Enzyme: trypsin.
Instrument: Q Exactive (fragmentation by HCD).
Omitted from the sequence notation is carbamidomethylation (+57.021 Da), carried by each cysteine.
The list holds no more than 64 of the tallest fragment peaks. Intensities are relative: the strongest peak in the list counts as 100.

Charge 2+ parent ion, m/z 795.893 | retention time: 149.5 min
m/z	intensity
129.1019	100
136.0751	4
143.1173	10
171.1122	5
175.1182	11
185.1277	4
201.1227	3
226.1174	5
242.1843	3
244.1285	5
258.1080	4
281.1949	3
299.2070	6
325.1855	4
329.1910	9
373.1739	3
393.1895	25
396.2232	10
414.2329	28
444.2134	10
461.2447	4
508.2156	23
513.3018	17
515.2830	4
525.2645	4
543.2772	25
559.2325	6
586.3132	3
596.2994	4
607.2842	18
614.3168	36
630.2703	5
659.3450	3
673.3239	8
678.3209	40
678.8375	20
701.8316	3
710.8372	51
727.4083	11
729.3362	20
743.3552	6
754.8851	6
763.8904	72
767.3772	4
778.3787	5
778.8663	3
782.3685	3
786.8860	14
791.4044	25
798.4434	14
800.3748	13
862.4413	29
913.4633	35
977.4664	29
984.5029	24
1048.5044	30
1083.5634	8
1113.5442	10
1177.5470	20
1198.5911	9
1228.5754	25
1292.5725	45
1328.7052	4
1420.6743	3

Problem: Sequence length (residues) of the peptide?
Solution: Peptide length = 15 residues.

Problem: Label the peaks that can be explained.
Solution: 175.1182: y1 | 393.1895: y3 | 508.2156: y4 | 607.2842: y5 | 678.3209: y6 | 791.4044: y7 | 862.4413: y8 | 977.4664: y9 | 1048.5044: y10 | 1177.5470: y11 | 1292.5725: y12 | 1420.6743: y13 | 710.8372: y13^2 | 767.3772: y14^2 | 171.1122: b2 | 299.2070: b3 | 414.2329: b4 | 543.2772: b5 | 614.3168: b6 | 729.3362: b7 | 800.3748: b8 | 913.4633: b9 | 984.5029: b10 | 1083.5634: b11 | 1198.5911: b12 | 329.1910: y3-CH4SO | 727.4083: y7-CH4SO | 798.4434: y8-CH4SO | 1113.5442: y11-CH4SO | 1228.5754: y12-CH4SO | 678.8375: y13-CH4SO^2 | 701.8316: y13-H2O^2 | 281.1949: b3-H2O | 396.2232: b4-H2O | 525.2645: b5-H2O | 596.2994: b6-H2O | 782.3685: b8-H2O | 143.1173: a2 | 515.2830: a5 | 586.3132: a6 | 763.8904: precursor-CH4SO^2 | 786.8860: precursor-H2O^2 | 185.1277: int(AL) | 242.1843: int(LK) | 244.1285: int(KD) | 258.1080: int(ADA)

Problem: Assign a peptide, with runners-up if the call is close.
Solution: {"GLKDEADALAVDAM(+15.99)R": "99%"}

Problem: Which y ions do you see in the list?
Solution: y1, y3, y4, y5, y6, y7, y8, y9, y10, y11, y12, y13 and y14.

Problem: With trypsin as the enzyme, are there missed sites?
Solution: 1; cleavage was missed after K3.

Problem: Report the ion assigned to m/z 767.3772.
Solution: Peak at m/z 767.3772, assigned y14^2: the last 14 residues (LKDEADALAVDAMR), charge 2+.